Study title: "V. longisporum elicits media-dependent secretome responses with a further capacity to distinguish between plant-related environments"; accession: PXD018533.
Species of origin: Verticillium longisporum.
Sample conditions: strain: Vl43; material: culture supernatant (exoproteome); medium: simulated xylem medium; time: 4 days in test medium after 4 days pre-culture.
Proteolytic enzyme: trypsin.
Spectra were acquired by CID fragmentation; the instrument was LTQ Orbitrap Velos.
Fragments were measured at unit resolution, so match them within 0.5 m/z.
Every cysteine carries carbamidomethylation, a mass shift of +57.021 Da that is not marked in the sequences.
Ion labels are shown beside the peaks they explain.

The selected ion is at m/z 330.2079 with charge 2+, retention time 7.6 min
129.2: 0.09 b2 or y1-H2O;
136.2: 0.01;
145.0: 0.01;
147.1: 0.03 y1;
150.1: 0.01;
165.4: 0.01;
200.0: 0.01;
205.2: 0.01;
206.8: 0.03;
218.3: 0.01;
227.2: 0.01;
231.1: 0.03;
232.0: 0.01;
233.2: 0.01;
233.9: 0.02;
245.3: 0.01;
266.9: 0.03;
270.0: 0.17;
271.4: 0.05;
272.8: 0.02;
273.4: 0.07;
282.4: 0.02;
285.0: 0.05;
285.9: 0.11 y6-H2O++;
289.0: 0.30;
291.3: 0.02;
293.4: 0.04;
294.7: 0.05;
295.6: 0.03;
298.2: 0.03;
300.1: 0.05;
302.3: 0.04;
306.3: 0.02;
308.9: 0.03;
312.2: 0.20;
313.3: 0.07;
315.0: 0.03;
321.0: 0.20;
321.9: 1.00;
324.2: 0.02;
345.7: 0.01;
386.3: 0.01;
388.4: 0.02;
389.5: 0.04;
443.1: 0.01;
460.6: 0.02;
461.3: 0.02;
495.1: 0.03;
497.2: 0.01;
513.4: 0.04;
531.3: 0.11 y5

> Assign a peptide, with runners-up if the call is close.
- AGALSIK	85%

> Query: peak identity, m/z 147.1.
The ion observed at m/z 147.1 is y1. It represents the last residue (K), charge 1+.